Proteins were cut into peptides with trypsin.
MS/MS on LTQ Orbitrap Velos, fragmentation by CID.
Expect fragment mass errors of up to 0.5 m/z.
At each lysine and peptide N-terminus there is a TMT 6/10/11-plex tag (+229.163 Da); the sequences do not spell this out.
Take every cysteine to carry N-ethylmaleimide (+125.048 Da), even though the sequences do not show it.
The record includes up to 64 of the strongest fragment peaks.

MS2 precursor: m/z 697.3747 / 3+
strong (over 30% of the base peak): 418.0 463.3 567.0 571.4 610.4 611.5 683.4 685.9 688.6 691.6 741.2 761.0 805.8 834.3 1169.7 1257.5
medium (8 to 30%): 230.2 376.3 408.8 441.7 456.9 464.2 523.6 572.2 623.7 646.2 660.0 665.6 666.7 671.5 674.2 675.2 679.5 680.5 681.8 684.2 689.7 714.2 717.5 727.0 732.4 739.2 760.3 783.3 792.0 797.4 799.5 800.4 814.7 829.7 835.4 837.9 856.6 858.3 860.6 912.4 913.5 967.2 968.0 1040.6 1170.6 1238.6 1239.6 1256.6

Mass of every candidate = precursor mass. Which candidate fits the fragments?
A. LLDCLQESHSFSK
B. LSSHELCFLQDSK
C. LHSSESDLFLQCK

LLDCLQESHSFSK (A).

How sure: high
Matched peaks:
ion	m/z
y1 +K	376.3
y2 +S	463.3
y3 +F	610.4
y5 +HS	834.3
y5++	418.0
y9++	646.2
y10++ +C	760.3
b3 +LLD	571.4
b4 +C	799.5
b5 +L	912.4
b6 +Q	1040.6
b7 +E	1169.7
b8 +S	1256.6
b10++ +HS	741.2
b11++ +F	814.7
b8-H2O	1238.6
b9-H2O++	688.6
precursor-H2O+++	691.6
y2 M+1	464.2
y3 M+1	611.5
y5 M+1	835.4
b7 M+1	1170.6